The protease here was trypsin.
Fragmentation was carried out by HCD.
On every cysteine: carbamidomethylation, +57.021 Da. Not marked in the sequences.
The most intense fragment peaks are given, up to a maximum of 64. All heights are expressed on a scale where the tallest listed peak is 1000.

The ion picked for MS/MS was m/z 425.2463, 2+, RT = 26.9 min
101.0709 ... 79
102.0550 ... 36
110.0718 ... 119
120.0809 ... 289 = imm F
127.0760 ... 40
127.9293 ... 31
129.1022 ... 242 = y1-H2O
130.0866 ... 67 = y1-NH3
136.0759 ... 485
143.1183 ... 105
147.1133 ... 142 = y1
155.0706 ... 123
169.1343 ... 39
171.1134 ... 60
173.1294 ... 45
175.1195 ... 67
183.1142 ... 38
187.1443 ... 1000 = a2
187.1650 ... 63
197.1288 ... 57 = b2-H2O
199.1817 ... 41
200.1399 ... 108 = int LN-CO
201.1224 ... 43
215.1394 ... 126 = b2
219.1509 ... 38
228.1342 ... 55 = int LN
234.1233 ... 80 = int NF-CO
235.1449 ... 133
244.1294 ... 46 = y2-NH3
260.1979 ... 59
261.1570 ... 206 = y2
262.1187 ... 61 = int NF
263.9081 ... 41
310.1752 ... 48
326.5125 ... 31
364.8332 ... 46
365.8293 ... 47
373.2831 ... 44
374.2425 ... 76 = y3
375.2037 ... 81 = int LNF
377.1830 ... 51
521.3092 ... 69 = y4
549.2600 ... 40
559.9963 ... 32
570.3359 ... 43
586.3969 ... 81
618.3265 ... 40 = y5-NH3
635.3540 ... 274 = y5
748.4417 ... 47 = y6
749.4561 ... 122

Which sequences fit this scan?
TLNFLNK
Posterior probability: 95%

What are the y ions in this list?
y1, y2, y3, y4, y5 and y6.

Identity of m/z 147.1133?
m/z 147.1133 is assigned as y1, that is, the last residue (K), charge 1+.

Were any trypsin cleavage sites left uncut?
None were missed.